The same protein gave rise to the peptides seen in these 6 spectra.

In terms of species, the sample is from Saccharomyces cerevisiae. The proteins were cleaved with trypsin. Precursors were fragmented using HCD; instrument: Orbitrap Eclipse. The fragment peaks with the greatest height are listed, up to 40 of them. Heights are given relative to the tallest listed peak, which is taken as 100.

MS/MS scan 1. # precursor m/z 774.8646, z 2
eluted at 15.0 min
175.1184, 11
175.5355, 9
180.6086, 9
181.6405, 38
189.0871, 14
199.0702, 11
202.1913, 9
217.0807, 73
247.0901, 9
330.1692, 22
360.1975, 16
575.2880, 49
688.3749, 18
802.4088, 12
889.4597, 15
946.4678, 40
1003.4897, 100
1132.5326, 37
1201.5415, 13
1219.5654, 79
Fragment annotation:
175.1184: y1
189.0871: a2
199.0702: b2-H2O
217.0807: b2
330.1692: b3
360.1975: y3
575.2880: y5
688.3749: y6
802.4088: y7
946.4678: y9
1003.4897: y10
1132.5326: y11
1201.5415: y12-H2O
1219.5654: y12
Proposed peptides:
#1 SEISEGGSNLSQGQR (almost certain)

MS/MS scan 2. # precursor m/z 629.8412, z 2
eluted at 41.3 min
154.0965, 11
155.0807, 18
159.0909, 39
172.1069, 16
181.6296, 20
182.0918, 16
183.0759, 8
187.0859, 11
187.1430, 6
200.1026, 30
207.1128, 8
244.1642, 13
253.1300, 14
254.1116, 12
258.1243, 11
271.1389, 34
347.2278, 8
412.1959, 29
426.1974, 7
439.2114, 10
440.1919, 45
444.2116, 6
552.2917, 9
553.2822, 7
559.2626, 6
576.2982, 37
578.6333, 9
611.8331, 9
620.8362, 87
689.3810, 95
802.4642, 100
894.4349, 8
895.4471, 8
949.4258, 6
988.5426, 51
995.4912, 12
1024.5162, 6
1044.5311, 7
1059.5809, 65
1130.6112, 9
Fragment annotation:
159.0909: immonium W
172.1069: a2
182.0918: b2-H2O
183.0759: b2-NH3
200.1026: b2
253.1300: b3-H2O
254.1116: b3-NH3
258.1243: int AW
271.1389: b3
347.2278: y3
439.2114: b4-H2O
440.1919: b4-NH3
552.2917: b5-H2O
576.2982: y5
620.8362: parent-H2O 2+
689.3810: y6
802.4642: y7
988.5426: y8
995.4912: b9-H2O
1059.5809: y9
1130.6112: y10
Proposed peptides:
#1 QAAWLLNDTVK (almost certain)

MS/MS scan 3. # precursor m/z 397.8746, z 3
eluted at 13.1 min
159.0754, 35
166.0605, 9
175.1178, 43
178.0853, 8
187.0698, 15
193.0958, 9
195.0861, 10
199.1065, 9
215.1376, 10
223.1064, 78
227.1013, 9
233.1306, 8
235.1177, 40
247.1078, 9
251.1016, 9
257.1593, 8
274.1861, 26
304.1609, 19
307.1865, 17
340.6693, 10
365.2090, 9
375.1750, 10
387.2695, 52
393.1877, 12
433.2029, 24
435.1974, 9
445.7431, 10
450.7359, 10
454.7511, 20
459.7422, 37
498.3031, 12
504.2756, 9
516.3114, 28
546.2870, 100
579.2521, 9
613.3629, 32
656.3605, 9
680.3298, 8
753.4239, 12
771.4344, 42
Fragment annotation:
159.0754: a2
175.1178: y1
187.0698: b2
195.0861: int HG
199.1065: int TP
227.1013: int EP
235.1177: int PH
257.1593: y2-NH3
274.1861: y2
307.1865: y5 2+
387.2695: y3
393.1877: int PHGT
445.7431: y8-H2O 2+
454.7511: y8 2+
498.3031: y4-H2O
516.3114: y4
579.2521: b6
613.3629: y5
753.4239: y7-H2O
771.4344: y7
Proposed peptides:
#1 GEPHGTPEIVR (almost certain)

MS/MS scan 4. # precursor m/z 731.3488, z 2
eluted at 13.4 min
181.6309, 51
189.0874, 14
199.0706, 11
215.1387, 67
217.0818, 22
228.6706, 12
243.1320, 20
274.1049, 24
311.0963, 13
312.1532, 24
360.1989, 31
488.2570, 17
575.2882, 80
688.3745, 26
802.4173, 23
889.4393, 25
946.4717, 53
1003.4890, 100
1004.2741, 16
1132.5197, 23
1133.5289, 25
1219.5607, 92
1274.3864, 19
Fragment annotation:
189.0874: int SE-CO
199.0706: int SE-H2O
215.1387: a2
217.0818: int SE
243.1320: b2
274.1049: int SEG
312.1532: b3-H2O
360.1989: y3
488.2570: y4
575.2882: y5
688.3745: y6
802.4173: y7
889.4393: y8
946.4717: y9
1003.4890: y10
1132.5197: y11
1133.5289: y11 isotope
1219.5607: y12
Proposed peptides:
#1 EISEGGSNLSQGQR (almost certain)

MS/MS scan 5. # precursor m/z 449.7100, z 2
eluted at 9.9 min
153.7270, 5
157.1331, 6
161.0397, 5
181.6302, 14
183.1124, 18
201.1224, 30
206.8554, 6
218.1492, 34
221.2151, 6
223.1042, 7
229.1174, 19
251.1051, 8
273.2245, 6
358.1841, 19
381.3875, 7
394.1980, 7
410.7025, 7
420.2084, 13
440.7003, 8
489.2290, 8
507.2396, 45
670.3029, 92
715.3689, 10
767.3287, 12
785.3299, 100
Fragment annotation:
201.1224: a2
218.1492: y2
229.1174: b2
420.2084: y4
440.7003: parent-H2O 2+
489.2290: y5-H2O
507.2396: y5
670.3029: y6
785.3299: y7
Proposed peptides:
#1 IDYSSDAK (almost certain)

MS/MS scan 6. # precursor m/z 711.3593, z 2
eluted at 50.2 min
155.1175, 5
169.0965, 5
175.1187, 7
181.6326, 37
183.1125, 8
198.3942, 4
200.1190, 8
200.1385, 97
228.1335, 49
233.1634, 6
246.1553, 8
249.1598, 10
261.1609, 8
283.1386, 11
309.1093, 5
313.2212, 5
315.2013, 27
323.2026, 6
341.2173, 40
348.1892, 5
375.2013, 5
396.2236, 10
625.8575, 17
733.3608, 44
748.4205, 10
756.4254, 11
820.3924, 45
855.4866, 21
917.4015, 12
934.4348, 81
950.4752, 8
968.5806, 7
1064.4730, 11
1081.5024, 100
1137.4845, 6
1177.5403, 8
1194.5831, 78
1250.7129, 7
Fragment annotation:
175.1187: y1
200.1385: a2
228.1335: b2
233.1634: int LF-CO
246.1553: y2
261.1609: int LF
313.2212: a3
341.2173: b3
375.2013: y3
733.3608: y6
820.3924: y7
917.4015: y8-NH3
934.4348: y8
1064.4730: y9-NH3
1081.5024: y9
1194.5831: y10
Proposed peptides:
#1 NILFNSPFNEAR (almost certain)

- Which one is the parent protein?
  ATP-dependent bile acid permease (YBT1, P32386).